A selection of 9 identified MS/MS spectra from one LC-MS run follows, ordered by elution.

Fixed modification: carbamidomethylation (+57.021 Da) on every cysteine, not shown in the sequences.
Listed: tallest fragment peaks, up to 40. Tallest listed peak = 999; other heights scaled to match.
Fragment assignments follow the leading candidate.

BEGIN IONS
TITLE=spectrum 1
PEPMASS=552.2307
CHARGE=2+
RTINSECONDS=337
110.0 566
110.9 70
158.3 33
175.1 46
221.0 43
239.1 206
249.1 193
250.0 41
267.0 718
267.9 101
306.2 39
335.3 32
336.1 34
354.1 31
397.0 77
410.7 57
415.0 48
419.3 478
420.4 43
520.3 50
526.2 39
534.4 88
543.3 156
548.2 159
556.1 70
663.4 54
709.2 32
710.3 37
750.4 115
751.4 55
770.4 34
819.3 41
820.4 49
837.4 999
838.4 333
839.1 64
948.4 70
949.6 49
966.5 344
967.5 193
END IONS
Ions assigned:
y1 +R: 175.1
y2 +C: 335.3
y4 +VN: 548.2
y5 +D: 663.4
y6 +S: 750.4
y7 +S: 837.4
y7 2+: 419.3
y8 +E: 966.5
b2 +HE: 267.0
b3 +S: 354.1
b5 +SD: 556.1
y7-H2O: 819.3
y7-NH3: 820.4
y8-H2O: 948.4
b2-H2O: 249.1
b3-H2O: 336.1
a2: 239.1
precursor-H2O 2+: 543.3
y7 M+1: 838.4
y8 M+1: 967.5
Leading candidate: HESSDVNCR
Chance of being right: 0.99

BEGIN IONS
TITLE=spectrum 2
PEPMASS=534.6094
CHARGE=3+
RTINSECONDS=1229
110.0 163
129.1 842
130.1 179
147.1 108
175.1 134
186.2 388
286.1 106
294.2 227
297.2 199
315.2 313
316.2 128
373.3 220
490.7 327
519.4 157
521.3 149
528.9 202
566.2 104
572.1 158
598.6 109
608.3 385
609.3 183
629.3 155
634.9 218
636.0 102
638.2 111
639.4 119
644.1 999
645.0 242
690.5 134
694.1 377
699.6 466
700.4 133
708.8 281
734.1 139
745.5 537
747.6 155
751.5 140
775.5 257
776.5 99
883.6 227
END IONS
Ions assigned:
y1 +K: 147.1
y5: 519.4
y10 2+: 572.1
y11 2+ +D: 629.3
y12 2+ +E: 694.1
y1-H2O: 129.1
precursor-H2O 3+: 528.9
Leading candidate: TNEDQREPILSTAK
Chance of being right: 0.90

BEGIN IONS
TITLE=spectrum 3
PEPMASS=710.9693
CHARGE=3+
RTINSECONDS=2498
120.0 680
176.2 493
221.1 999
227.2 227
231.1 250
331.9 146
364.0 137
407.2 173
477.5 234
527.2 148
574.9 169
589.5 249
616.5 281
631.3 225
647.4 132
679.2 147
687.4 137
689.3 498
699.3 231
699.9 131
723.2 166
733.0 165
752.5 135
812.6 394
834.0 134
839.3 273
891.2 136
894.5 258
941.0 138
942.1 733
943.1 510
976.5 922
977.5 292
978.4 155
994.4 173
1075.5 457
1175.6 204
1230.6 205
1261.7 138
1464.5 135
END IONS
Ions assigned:
y4: 477.5
y7 +SCD: 839.3
y8 +H: 976.5
y9 +V: 1075.5
y11 +SV: 1261.7
y11 2+: 631.3
y12 2+ +D: 689.3
y14 2+ +CS: 812.6
y16 2+ +GT: 891.2
y17 2+ +T: 942.1
b4: 407.2
b2-H2O: 231.1
a2: 221.1
imm. F: 120.0
y8 M+1: 977.5
Leading candidate: FTTGTCSDSVVHSCDLCGK
Chance of being right: 0.99

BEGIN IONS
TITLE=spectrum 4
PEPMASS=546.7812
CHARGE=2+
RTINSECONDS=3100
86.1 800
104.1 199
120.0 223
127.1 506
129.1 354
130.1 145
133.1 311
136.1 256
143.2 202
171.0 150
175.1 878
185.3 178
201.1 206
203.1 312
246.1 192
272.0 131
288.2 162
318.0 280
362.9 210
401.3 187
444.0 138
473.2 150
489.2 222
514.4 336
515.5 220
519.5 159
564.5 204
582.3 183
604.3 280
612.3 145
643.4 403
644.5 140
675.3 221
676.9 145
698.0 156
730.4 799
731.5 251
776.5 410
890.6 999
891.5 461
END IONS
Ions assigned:
y2 +LR: 288.2
y3 +I: 401.3
y4 +I: 514.4
y5 +E: 643.4
y6 +S: 730.4
y7 +C: 890.6
b2 +AM: 203.1
y1 or a2: 175.1
imm. L/I: 86.1
imm. M: 104.1
y5 M+1: 644.5
y6 M+1: 731.5
y7 M+1: 891.5
Leading candidate: AMCSEIILR
Chance of being right: 0.99

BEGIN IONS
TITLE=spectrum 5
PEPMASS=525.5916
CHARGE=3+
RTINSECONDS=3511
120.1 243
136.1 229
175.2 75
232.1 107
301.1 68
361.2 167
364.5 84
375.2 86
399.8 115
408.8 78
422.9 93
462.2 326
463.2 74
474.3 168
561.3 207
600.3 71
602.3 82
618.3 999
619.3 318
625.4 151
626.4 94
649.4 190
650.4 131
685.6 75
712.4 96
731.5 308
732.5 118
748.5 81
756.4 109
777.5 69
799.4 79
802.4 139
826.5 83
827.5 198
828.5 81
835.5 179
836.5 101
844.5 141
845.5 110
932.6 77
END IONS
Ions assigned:
y1 +R: 175.2
y3 +LS: 375.2
y4 +S: 462.2
y5 +Y: 625.4
y6 +S: 712.4
y7 +S: 799.4
b9-H2O: 932.6
imm. F: 120.1
imm. Y: 136.1
y4 M+1: 463.2
Leading candidate: FALHSGYSSYSLSR
Chance of being right: 0.90

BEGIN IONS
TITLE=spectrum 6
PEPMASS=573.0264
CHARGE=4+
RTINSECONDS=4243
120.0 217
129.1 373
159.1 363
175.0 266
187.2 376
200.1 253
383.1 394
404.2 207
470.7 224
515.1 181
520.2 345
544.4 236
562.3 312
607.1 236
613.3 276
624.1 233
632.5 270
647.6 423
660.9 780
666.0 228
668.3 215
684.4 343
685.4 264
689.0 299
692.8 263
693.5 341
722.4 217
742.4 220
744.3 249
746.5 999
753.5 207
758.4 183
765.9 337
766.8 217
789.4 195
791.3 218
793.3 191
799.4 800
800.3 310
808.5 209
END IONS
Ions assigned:
y3 2+ +VAK: 159.1
y4 +S: 404.2
y6 +LD: 632.5
y10 2+: 544.4
y12 2+ +EN: 666.0
y13 2+ +L: 722.4
y14 2+ +S: 765.9
b5: 515.1
y1-H2O: 129.1
y2-H2O: 200.1
b7-NH3: 742.4
a2: 175.0
imm. F: 120.0
Leading candidate: DSSKPPFSLENHSACLDSVAK
Chance of being right: 0.90

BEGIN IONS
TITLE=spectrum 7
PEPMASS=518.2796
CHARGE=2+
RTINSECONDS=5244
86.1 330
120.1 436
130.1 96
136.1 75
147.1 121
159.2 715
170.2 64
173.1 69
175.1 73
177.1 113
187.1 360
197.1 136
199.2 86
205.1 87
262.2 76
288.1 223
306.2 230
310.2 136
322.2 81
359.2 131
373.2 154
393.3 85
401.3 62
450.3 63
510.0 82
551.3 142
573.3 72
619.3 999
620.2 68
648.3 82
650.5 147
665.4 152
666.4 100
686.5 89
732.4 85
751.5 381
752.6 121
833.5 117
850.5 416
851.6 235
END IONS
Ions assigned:
y1 +K: 147.1
y2 +D: 262.2
y3 +P: 359.2
y5 +TL: 573.3
y6 +I: 686.5
y1-NH3: 130.1
a2: 322.2
imm. L/I: 86.1
imm. Y: 136.1
Leading candidate: WYITLPDK
Chance of being right: 0.99

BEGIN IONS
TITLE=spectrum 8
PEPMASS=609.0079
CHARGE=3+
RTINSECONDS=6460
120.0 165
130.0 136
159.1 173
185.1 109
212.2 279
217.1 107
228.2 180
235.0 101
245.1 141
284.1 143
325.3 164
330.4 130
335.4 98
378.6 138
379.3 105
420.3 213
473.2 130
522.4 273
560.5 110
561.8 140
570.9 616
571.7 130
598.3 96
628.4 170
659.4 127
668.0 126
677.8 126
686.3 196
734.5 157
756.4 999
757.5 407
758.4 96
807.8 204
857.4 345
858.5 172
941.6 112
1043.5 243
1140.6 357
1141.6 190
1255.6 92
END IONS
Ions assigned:
y2 +VV: 217.1
y8: 941.6
y12 2+: 686.3
b2 +IN: 228.2
Leading candidate: INIILSETDRDPLQVV
Chance of being right: 0.90

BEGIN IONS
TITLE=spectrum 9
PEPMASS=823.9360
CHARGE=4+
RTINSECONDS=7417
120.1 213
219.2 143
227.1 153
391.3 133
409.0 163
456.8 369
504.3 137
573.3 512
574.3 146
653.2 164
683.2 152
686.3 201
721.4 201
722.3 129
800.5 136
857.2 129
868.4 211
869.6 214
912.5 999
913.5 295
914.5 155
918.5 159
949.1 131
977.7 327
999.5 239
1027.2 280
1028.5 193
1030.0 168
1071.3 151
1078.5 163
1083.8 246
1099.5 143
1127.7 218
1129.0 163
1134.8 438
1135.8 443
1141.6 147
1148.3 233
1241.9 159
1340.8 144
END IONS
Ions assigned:
y5: 573.3
y6 +I: 686.3
y8 +PE: 912.5
y8 2+: 456.8
y17 2+: 977.7
y18 2+ +V: 1027.2
y19 2+ +L: 1083.8
y27 3+: 1028.5
b4 2+: 219.2
b7 +VAN: 721.4
b8 +F: 868.4
b9 +M: 999.5
b10 +Q: 1127.7
b20 2+: 1134.8
a10: 1099.5
imm. F: 120.1
y5 M+1: 574.3
y8 M+1: 913.5
Leading candidate: LPPEVANFMQLVELDVSRNDIPEIPESIK
Chance of being right: 0.90

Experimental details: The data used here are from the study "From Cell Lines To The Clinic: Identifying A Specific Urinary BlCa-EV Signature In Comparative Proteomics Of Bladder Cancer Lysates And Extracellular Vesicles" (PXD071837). This one is from Homo sapiens. Digestion: trypsin. Fragmentation by HCD; spectra measured on Orbitrap Eclipse. Expect fragment mass errors of up to 0.5 m/z.